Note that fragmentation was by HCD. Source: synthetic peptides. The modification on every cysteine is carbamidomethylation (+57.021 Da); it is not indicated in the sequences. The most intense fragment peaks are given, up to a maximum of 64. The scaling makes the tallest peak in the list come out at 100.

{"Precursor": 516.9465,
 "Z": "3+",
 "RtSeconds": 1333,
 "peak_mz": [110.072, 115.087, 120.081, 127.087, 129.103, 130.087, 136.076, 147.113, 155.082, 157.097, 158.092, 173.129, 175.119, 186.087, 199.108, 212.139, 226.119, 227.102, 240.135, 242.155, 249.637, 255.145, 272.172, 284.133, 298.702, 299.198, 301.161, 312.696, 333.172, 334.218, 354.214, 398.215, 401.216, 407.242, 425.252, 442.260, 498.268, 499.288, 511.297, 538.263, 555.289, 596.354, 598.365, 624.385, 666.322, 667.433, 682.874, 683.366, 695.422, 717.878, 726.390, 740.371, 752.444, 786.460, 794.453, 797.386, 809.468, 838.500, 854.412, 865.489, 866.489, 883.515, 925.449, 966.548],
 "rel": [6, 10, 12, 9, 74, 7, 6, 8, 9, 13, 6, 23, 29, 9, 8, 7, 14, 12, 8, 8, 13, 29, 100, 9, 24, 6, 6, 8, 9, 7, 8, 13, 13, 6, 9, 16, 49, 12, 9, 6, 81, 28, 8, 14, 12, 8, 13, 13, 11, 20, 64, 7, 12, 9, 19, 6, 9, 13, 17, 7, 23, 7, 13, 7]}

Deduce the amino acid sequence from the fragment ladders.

The precursor appears at m/z 516.9465 with charge 3+; its neutral mass is 1547.818 Da.

In the y series, reading runs from the C-terminus and begins at water plus a proton (19.018):
y1 175.119: +156.101 = R
y2 272.172: +97.053 = P
y3 401.216: +129.044 = E
y4 498.268: +97.052 = P
y5 555.289: +57.021 = G
y7 740.371: +185.082 = maybe A + N, or G + Q; order not shown
y8 797.386: +57.015 = G
y9 854.412: +57.026 = G
y10 925.449: +71.037 = A
Step from the last y ion to MH+: 623.38 = a stretch that the mass alone does not identify

In the b series, reading runs from the N-terminus and begins at a proton (1.007):
b 398.215: +397.208 = a stretch that the mass alone does not identify
b 511.297: +113.082 = L/I
b 624.385: +113.088 = L/I
b 695.422: +71.037 = A
b 752.444: +57.022 = G
b 809.468: +57.024 = G
b 866.489: +57.021 = G

Given the precursor mass, the b ion at 866.489 and the y ion at 555.289 break bonds that are 128.05 apart: Q

That gives [gap 397.208]LLAGGGQGPEPR; these steps do not settle the rest. L stands for leucine or isoleucine, which have the same mass.

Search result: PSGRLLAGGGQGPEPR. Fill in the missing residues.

397.208 = PSGR (calculated 397.207)
The peptide's calculated mass is 1547.817 Da.

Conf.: 99%
Peak labels: 127.087 -> int GP-CO, 155.082 -> int GP, 157.097 -> a(2), 158.092 -> y(1)-NH3, 175.119 -> y(1), 186.087 -> int GQ, 199.108 -> int PE-CO, 227.102 -> int PE, 249.637 -> y(4)^2, 255.145 -> y(2)-NH3, 272.172 -> y(2), 301.161 -> int SGR, 312.696 -> b(6)^2, 333.172 -> y(6)-H2O^2, 398.215 -> b(4), 401.216 -> y(3), 498.268 -> y(4), 511.297 -> b(5), 538.263 -> y(5)-NH3, 555.289 -> y(5), 624.385 -> b(6), 666.322 -> y(6)-NH3, 682.874 -> y(14)^2, 695.422 -> b(7), 717.878 -> y(15)-NH3^2, 726.390 -> y(15)^2, 740.371 -> y(7), 752.444 -> b(8), 797.386 -> y(8), 809.468 -> b(9), 854.412 -> y(9), 866.489 -> b(10), 925.449 -> y(10)